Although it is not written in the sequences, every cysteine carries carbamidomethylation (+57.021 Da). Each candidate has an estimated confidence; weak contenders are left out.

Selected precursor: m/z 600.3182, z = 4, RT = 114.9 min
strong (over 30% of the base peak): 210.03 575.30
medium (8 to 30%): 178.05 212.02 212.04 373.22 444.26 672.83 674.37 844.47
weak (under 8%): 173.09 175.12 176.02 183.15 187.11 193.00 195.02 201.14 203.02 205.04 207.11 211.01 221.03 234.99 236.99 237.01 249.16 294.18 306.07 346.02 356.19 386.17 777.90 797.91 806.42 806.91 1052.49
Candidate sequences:
- HIKDQPPVEAGDGPIGLVMAPTR [0.90]
Mods: none | Elemental formula: C105H172N30O32S | Bond coverage: 8 of 22 | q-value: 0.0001 | Measured neutral mass: 2397.244 Da
Labelled peaks:
175.12: y1
373.22: y3
444.26: y4
575.30: y5
674.37: y6
844.47: y8
672.83: b13++
777.90: b15++
806.42: b16++
356.19: y3-NH3
797.91: b16-NH3++
294.18: internal PPV
806.91: b16++ M+1

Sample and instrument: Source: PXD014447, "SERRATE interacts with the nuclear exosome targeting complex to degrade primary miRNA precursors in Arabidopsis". This one is from Arabidopsis thaliana. Flowers ground in liquid nitrogen, lysed, anti-GFP or anti-FLAG magnetic microbead IP (μMACS), elution, trypsin digestion; nanoLC-MS/MS on EASY-nanoLC-1000 with Q Exactive Plus; Mascot/Proline, spectral counting. Protease: trypsin.